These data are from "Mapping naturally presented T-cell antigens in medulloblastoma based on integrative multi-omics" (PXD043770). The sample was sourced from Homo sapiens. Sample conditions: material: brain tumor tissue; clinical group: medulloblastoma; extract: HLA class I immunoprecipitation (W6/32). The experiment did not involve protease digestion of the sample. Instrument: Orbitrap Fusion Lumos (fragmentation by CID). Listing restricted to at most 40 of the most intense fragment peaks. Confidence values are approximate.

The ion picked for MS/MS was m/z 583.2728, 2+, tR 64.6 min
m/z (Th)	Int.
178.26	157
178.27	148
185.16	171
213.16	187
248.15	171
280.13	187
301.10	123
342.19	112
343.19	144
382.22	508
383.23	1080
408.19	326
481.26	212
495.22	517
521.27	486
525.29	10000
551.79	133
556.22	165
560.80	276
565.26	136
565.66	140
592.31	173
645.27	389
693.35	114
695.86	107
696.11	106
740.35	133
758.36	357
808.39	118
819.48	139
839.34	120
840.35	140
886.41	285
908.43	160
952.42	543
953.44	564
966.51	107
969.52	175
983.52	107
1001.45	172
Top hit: EEVDTALQNF (prob. 90%)
Chemical formula: C50H76N12O20 | Organism: Homo sapiens | Observed mass: 1164.531 Da | Stretches of unproven order: E1-V3, N9-F10
Fragment annotation: y4 at 521.27 | b6 at 645.27 | b7 at 758.36 | y3 at 408.19 | b8 at 886.41 | y2 at 280.13 | y5 at 592.31 | b5-H2O at 556.22 | b7-H2O at 740.35 | y7 at 808.39 | y6 at 693.35